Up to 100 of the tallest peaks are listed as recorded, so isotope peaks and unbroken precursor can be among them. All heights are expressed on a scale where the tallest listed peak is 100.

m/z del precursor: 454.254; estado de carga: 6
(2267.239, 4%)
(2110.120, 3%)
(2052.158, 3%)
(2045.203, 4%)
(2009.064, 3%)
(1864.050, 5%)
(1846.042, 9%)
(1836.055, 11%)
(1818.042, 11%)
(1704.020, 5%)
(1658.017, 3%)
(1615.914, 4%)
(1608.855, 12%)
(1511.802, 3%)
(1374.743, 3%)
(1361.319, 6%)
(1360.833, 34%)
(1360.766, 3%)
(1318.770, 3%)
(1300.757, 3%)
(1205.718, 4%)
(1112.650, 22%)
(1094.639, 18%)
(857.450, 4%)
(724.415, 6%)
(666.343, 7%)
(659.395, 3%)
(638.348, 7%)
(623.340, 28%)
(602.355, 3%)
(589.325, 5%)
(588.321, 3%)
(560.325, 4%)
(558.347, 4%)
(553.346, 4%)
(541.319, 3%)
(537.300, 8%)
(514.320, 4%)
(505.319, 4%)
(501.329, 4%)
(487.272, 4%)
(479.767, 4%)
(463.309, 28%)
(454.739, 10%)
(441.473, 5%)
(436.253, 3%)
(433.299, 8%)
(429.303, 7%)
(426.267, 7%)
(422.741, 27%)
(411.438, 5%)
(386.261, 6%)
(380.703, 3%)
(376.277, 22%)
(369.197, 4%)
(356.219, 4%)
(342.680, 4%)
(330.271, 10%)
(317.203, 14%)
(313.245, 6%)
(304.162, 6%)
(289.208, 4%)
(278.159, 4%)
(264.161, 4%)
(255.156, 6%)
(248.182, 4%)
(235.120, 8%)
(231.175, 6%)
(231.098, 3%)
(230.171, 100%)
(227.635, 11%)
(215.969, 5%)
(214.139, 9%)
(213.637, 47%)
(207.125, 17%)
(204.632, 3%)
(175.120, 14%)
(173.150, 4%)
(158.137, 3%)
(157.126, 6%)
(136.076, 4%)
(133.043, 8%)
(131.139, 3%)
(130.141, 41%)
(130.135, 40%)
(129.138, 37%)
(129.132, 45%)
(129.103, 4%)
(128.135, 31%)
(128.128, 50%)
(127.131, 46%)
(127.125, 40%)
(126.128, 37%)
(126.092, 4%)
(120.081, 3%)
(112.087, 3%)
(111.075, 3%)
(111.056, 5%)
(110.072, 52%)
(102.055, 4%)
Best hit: (+229.16)-SHTEAK(+229.16)PHK(+229.16)C(+57.02)PHC(+57.02)SK(+229.16) [confident, 99%]
PTMs: a TMT 6/10/11-plex tag on the N-terminus, a TMT 6/10/11-plex tag on K6, a TMT 6/10/11-plex tag on K9, carbamidomethylation on C10, carbamidomethylation on C13 and a TMT 6/10/11-plex tag on K15; Formula: C106[13C]16H198N30[15N]4O31S2; Theoretical neutral mass: 2719.4822 Da; Matched intensity: 67%; Bond coverage: 13 of 14; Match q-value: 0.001; Taxon: Homo sapiens; Order not shown by the fragments: A5-K6
Marked peaks: 376.277 (y1), 463.309 (y2), 623.340 (y3), 380.703 (y4++), 857.450 (y5), 1374.743 (y7), 1511.802 (y8), 1608.855 (y9), 2267.239 (y13), 317.203 (b1), 227.635 (b2++), 278.159 (b3++), 342.680 (b4++), 1112.650 (b6), 1704.020 (b9), 1864.050 (b10), 436.253 (b2-H2O), 537.300 (b3-H2O), 666.343 (b4-H2O), 369.197 (b5-H2O++), 1094.639 (b6-H2O), 1846.042 (b10-H2O), 289.208 (a1), 426.267 (a2), 1836.055 (a10), 558.347 (internal EAK(+229.16)), 659.395 (internal TEAK(+229.16)), 102.055 (imm(E)), 110.072 (imm(H)), 133.043 (imm(C(cam))), 230.171 (intact tag), 126.128 (reporter), 127.125 (reporter), 127.131 (reporter), 128.128 (reporter), 128.135 (reporter), 129.132 (reporter), 129.138 (reporter), 130.135 (reporter), 130.141 (reporter), 131.139 (reporter), 111.075 (imm(H) isotope), 231.175 (intact tag isotope)

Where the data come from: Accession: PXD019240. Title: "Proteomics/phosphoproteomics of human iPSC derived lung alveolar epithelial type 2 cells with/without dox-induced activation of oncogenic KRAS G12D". Source species: Homo sapiens. Recorded for this sample: strain: iPSC line with NKX2-1 GFP and SFTPC tdTomato reporters; material: iPSC-derived alveolar epithelial type 2 cells; genotype: doxycycline-inducible KRAS G12D in AAVS1; extract: whole proteome; tmt mix: doxycycline vs vehicle. enzyme=trypsin. Tandem mass spectra were obtained on Q Exactive HF-X. Fragment m/z values are singly charged equivalents where a charge could be assigned, and as recorded otherwise.